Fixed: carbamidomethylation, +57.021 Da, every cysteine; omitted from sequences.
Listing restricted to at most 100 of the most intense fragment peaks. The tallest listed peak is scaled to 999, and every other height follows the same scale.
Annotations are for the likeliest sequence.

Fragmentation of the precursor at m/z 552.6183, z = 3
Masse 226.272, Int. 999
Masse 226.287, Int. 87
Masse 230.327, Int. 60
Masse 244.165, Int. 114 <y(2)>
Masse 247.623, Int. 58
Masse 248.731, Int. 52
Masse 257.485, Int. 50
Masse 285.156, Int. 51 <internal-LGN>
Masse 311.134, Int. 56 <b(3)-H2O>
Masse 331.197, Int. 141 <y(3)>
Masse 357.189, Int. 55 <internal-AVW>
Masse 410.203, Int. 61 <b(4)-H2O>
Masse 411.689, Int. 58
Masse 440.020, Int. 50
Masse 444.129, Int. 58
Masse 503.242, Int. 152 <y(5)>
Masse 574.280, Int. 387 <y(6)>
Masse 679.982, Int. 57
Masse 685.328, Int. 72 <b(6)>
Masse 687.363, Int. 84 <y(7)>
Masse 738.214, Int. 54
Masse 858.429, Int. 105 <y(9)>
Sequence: EQAVWALGNIAGDSPK, probability 0.90
PTMs: none
Chemical formula: C73H114N20O24
Monoisotopic mass: 1654.8315 Da
Error: +1.0 ppm
Share of listed intensity explained: 45%
Organism: Chlamydomonas reinhardtii

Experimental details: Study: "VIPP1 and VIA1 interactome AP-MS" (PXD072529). Species listed for the study: Synechocystis sp. PCC 6803 and Chlamydomonas reinhardtii. Digested with trypsin. Peptides were fragmented with HCD.